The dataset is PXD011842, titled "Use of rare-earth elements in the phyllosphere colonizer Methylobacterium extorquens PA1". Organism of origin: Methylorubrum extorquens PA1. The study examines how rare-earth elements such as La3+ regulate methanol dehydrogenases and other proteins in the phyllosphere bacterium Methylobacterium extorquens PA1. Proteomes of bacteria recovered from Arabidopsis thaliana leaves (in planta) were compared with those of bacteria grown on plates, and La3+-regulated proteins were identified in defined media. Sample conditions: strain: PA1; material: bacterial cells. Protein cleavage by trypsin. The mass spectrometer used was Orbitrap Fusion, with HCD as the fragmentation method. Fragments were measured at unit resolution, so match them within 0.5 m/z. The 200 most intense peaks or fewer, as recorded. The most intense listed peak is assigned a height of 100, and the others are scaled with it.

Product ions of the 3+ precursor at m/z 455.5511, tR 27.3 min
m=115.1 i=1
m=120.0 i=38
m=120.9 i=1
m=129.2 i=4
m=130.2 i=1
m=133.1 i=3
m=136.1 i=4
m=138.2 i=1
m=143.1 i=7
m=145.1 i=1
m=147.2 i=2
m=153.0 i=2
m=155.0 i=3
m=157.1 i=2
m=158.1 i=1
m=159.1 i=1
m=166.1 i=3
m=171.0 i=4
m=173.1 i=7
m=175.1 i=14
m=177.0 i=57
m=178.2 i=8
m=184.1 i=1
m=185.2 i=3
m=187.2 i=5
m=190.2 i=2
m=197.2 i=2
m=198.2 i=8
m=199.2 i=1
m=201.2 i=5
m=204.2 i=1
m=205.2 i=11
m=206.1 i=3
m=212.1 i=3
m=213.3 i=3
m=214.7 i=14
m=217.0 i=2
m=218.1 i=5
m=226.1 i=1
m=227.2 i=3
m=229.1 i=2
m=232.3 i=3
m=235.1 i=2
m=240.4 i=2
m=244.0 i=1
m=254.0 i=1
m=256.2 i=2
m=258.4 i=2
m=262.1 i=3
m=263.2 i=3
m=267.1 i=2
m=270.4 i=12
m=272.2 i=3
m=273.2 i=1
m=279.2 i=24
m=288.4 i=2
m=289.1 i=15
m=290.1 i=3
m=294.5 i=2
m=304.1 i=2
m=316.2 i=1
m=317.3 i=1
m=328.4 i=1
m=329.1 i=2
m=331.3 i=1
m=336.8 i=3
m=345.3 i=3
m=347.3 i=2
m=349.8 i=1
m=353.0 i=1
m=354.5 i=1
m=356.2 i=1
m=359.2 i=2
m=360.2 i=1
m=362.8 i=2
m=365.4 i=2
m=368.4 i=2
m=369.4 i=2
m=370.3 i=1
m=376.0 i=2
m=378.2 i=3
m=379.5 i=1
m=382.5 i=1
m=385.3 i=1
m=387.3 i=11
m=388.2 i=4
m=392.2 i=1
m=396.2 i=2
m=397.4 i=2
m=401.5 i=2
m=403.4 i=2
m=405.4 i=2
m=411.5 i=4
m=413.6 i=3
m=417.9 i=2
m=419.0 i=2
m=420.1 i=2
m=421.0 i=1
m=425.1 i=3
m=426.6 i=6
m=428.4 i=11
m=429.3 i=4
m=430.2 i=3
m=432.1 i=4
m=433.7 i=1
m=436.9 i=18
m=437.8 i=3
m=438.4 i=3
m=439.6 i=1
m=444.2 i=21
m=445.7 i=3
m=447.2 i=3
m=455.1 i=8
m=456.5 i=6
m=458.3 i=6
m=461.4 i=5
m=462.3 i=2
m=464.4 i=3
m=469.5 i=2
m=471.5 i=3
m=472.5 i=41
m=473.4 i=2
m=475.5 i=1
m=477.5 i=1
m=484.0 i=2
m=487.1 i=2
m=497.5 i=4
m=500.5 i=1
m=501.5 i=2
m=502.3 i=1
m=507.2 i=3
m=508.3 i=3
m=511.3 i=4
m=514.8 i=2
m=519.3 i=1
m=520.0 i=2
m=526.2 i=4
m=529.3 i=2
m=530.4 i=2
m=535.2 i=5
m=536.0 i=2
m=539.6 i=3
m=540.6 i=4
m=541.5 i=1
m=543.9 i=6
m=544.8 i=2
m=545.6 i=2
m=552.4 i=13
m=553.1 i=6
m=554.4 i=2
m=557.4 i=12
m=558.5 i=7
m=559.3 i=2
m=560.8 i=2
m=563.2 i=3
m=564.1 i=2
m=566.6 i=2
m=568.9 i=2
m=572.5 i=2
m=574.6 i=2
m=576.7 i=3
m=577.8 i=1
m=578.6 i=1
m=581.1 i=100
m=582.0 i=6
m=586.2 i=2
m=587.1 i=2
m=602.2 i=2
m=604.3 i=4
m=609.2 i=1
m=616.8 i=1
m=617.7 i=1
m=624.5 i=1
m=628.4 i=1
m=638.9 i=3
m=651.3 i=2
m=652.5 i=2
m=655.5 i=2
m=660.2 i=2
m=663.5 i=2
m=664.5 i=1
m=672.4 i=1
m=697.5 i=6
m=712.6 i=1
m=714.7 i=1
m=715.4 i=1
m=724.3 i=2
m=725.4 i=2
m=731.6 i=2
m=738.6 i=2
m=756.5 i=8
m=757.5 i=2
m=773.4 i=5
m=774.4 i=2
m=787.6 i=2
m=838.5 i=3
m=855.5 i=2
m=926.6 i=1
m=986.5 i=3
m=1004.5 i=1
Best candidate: GFGC(cam)AVTDEPRR
Match confidence: very strong
PTMs: carbamidomethylation on C4 | Formula: C56H89N19O19S | Theoretical neutral mass: 1363.6303 Da | Precursor mass error: +0.9 ppm | Explained intensity: 43% | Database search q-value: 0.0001 | Stretches of unproven order: G1-F2, A5-V6, T7-D8, P10-R11
Annotation: 175.1 -> y1+, 428.4 -> y3+, 214.7 -> y3++, 557.4 -> y4+, 279.2 -> y4++, 773.4 -> y6+, 387.3 -> y6++, 472.5 -> y8++, 552.4 -> y9++, 581.1 -> y10++, 205.2 -> b2+, 262.1 -> b3+, 177.0 -> a2+, 436.9 -> y7++ or y11+++, 120.0 -> Imm-F, 429.3 -> y3+ isotope, 774.4 -> y6+ isotope